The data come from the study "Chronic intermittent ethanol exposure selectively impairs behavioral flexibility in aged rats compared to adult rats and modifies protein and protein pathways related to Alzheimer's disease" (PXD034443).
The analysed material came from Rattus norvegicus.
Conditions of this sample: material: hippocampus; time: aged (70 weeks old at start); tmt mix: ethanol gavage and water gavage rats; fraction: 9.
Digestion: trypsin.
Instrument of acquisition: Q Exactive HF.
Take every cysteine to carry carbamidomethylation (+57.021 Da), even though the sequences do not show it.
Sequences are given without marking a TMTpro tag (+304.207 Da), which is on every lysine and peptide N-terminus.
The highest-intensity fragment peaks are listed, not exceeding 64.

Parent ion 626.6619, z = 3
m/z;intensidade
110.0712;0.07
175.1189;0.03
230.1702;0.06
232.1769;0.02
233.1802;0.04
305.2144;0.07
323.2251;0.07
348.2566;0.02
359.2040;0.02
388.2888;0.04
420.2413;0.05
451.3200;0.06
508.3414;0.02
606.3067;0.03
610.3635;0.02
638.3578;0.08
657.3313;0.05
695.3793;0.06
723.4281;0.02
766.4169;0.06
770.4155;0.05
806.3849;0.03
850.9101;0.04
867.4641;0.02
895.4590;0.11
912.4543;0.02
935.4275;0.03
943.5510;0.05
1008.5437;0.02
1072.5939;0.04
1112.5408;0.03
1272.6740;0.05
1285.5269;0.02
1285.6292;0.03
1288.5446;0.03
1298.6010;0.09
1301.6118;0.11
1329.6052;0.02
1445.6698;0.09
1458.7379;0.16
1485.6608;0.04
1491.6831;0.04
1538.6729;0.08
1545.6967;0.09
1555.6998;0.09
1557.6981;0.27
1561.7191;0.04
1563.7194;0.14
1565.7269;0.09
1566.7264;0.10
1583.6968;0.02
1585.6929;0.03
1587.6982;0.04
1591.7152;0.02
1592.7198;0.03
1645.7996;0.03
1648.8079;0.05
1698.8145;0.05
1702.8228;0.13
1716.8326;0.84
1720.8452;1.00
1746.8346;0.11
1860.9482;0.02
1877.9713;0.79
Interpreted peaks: no ion series assigned
Possible peptides: not identified